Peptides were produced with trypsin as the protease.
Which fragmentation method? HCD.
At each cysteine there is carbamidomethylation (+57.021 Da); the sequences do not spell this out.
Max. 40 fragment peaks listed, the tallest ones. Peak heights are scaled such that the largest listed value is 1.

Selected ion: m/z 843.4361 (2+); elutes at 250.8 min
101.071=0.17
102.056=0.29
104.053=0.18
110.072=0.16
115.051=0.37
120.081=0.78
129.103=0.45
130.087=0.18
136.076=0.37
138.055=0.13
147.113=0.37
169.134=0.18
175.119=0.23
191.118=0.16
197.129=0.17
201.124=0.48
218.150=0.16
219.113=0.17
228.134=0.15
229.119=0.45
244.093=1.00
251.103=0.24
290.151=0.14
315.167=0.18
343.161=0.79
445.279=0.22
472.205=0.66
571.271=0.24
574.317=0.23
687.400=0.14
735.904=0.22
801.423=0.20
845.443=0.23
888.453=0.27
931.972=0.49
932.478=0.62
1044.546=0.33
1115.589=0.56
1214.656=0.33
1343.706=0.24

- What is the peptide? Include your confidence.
  [+43.0058]-AEVEVADELLENLAK
Assignment confidence: 0.99

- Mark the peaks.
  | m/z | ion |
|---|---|
| 147.113 | y1 |
| 218.150 | y2 |
| 445.279 | y4 |
| 574.317 | y5 |
| 687.400 | y6 |
| 1044.546 | y9 |
| 1115.589 | y10 |
| 1214.656 | y11 |
| 1343.706 | y12 |
| 115.051 | b1 |
| 244.093 | b2 |
| 343.161 | b3 |
| 472.205 | b4 |
| 571.271 | b5 |
| 129.103 | y1-H2O |
| 130.087 | y1-NH3 |
| 201.124 | y2-NH3 |
| 315.167 | a3 |
| 228.134 | internal NL |
| 229.119 | internal EV |
| 102.056 | immonium E |

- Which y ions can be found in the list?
  y1, y2, y4, y5, y6, y9, y10, y11 and y12.

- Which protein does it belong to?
  Golgi to ER traffic protein 4 homolog (GET4, Q7L5D6), residues 96 to 110.

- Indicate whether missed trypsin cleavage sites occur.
  It has none.